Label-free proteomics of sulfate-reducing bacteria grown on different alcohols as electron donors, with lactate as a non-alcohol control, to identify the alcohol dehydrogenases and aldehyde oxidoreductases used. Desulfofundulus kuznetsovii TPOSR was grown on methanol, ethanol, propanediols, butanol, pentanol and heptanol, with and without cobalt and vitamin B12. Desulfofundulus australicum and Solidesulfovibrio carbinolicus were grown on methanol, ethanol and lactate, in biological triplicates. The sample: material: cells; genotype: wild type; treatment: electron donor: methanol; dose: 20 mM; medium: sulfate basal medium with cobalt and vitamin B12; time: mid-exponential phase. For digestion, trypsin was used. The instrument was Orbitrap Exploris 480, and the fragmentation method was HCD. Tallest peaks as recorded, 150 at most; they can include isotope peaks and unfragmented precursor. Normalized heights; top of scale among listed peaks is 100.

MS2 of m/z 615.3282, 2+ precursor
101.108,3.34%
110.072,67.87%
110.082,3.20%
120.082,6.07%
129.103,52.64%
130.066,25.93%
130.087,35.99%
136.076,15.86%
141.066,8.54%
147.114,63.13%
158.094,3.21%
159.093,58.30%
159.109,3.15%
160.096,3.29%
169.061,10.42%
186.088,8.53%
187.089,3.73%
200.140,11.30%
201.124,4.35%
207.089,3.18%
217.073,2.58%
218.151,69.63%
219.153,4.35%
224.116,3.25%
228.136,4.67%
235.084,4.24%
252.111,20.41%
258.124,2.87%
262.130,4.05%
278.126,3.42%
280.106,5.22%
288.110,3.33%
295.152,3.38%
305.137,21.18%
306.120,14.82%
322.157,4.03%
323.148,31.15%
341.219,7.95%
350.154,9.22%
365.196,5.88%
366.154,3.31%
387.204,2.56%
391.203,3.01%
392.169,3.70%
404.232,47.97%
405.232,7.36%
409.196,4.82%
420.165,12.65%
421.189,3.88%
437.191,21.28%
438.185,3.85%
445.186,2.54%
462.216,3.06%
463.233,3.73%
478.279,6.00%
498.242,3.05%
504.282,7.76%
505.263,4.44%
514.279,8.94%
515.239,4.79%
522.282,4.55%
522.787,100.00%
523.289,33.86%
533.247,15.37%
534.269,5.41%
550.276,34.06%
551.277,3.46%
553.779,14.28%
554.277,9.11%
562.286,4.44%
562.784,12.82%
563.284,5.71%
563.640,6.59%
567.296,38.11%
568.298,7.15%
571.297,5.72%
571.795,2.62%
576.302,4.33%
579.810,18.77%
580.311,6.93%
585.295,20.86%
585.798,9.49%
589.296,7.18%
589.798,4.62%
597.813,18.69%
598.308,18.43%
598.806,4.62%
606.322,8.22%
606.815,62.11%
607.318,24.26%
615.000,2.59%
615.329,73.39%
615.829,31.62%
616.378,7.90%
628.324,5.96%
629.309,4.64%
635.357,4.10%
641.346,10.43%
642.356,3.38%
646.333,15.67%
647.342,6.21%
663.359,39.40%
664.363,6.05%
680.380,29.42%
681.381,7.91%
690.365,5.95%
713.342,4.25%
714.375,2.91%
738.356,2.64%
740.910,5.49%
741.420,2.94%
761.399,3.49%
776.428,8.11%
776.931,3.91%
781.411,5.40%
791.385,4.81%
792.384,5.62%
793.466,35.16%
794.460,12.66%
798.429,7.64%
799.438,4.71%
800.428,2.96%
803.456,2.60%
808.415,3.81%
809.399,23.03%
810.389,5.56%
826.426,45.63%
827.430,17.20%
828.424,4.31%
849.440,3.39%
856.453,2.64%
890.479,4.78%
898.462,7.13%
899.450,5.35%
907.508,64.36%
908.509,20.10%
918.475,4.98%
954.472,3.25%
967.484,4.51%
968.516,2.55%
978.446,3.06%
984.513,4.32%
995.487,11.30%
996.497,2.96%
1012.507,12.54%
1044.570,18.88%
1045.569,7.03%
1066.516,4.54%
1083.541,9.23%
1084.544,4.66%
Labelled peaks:
y(1) +K	147.114
y(2) +A	218.151
y(3) +W	404.232
y(4) +Y	567.296
y(5) +L	680.380
y(6) +L	793.466
y(7) +N	907.508
y(8) +H	1044.570
y(8)^2+	522.787
y(9)^2+ +N	579.810
b(2) +AN	186.088
b(3) +H	323.148
b(4) +N	437.191
b(5) +L	550.276
b(6) +L	663.359
b(7) +Y	826.426
b(8) +W	1012.507
b(9) +A	1083.541
y(1)-H2O	129.103
y(1)-NH3	130.087
y(2)-H2O	200.140
y(2)-NH3	201.124
y(3)-NH3	387.204
y(7)-NH3	890.479
y(8)-NH3^2+	514.279
y(9)-NH3^2+	571.297
b(2)-NH3	169.061
b(3)-H2O	305.137
b(3)-NH3	306.120
b(4)-NH3	420.165
b(5)-NH3	533.247
b(6)-NH3	646.333
b(7)-H2O	808.415
b(7)-NH3	809.399
b(8)-NH3	995.487
b(8)-NH3^2+	498.242
b(9)-NH3	1066.516
a(2)	158.094
a(3)	295.152
a(4)	409.196
a(5)	522.282
a(7)	798.429
a(8)	984.513
prec-H2O^2+	606.322
prec-NH3^2+	606.815
prec^2+	615.329
internal NH-CO	224.116
internal NL	228.136
internal NH	252.111
internal WA	258.124
internal YW-CO	322.157
internal NLL	341.219
internal YW	350.154
internal HNL	365.196
internal NHN	366.154
internal YWA	421.189
internal HNLL	478.279
internal NLLY	504.282
K immonium	101.108
H immonium	110.072
Y immonium	136.076
W immonium	159.093
W immonium isotope	160.096
y(2) isotope	219.153
y(3) isotope	405.232
y(8)^2+ isotope	523.289
b(5) isotope	551.277
y(4) isotope	568.298
y(9)-NH3^2+ isotope	571.795
y(9)^2+ isotope	580.311
prec-NH3^2+ isotope	607.318
prec^2+ isotope	615.829
b(6)-NH3 isotope	647.342
b(6) isotope	664.363
y(5) isotope	681.381
a(7) isotope	799.438
b(7) isotope	827.430
y(7) isotope	908.509
b(8)-NH3 isotope	996.497
y(8) isotope	1045.569
b(9) isotope	1084.544
Assignment: ANHNLLYWAK
Assignment confidence: 99%
Mods: none
Calculated mass: 1228.6353 Da
Error: +5.3 ppm
Share of listed intensity explained: 79%
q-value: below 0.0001
Protein match: CBS domain-containing protein (C3Y92_01935, A0A4P6HHV2)
Precursor neutral mass: 1228.642 Da